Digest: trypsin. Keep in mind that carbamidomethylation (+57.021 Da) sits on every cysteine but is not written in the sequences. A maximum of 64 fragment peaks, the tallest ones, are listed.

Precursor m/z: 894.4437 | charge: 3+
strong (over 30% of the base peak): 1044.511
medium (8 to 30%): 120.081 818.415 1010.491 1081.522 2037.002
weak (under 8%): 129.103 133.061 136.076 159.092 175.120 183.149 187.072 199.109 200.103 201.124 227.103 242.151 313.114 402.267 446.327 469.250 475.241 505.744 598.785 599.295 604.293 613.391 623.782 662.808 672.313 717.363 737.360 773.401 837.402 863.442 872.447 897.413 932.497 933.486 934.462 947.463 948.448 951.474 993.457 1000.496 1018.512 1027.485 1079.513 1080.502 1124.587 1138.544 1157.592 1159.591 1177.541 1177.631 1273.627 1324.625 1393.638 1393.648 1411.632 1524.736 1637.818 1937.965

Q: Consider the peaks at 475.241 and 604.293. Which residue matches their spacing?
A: Gap 129.052: glutamate (E), residue mass 129.043.

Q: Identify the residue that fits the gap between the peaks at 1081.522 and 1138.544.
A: The observed gap, 57.022, agrees with the residue mass of glycine (G), 57.021.

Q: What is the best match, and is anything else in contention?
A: FPHLQNCLAGGESLLPETLENWR
Confidence: 99%

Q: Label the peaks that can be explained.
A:
m/z 120.081: imm. F
m/z 159.092: imm. W
m/z 175.120: y1
m/z 187.072: int GE
m/z 199.109: int PE-CO
m/z 201.124: int SL
m/z 227.103: int PE
m/z 242.151: int LQ
m/z 475.241: y3
m/z 505.744: b8++
m/z 604.293: y4
m/z 662.808: b12++
m/z 717.363: y5
m/z 737.360: b6
m/z 818.415: y6
m/z 897.413: b7
m/z 947.463: y7
m/z 993.457: b8-NH3
m/z 1010.491: b8
m/z 1027.485: y8-NH3
m/z 1044.511: y8
m/z 1081.522: b9
m/z 1138.544: b10
m/z 1157.592: y9
m/z 1177.541: b11-H2O
m/z 1324.625: b12
m/z 1393.638: b13-H2O
m/z 1411.632: b13
m/z 1524.736: b14
m/z 1637.818: b15